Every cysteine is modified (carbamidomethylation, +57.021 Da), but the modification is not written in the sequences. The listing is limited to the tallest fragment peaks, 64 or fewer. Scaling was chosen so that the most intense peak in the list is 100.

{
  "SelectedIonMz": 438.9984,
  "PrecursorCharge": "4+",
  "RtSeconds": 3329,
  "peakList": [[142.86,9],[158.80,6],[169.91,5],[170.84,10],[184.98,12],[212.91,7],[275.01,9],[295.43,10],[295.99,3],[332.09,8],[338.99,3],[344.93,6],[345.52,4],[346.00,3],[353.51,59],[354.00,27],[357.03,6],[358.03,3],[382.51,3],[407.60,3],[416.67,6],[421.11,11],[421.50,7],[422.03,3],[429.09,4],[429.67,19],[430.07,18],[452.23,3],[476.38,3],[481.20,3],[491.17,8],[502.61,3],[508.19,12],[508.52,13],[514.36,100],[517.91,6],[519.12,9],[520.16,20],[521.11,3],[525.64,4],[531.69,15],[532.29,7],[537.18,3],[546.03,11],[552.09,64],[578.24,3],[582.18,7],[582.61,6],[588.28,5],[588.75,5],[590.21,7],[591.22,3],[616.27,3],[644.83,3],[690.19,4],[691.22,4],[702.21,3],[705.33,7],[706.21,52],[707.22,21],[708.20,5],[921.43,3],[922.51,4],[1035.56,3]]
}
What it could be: {"VIDHLLTEIEVTDKK": "99%"}
Chemical formula: C78H133N19O26
Theoretical neutral mass: 1751.9669 Da
Bonds covered: 10 of 14
Protein: Trigger factor (tig, A0A2Z4Y9I1)
Position in protein: 420-434
Observed mass: 1751.964 Da
Identified fragments:
- 275.01: y2
- 491.17: y4
- 590.21: y5
- 531.69: y9++
- 588.28: y10++
- 644.83: y11++
- 514.36: y13+++
- 552.09: y14+++
- 578.24: b5
- 921.43: b8
- 517.91: b9++
- 184.98: a2
- 591.22: y5 13C

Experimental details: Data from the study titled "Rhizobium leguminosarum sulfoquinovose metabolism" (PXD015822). Biological source: Rhizobium cf. leguminosarum. Protein cleavage by trypsin. The fragmentation method was CID, and the measurements were made on LTQ Orbitrap Elite. Expect fragment mass errors of up to 0.5 m/z.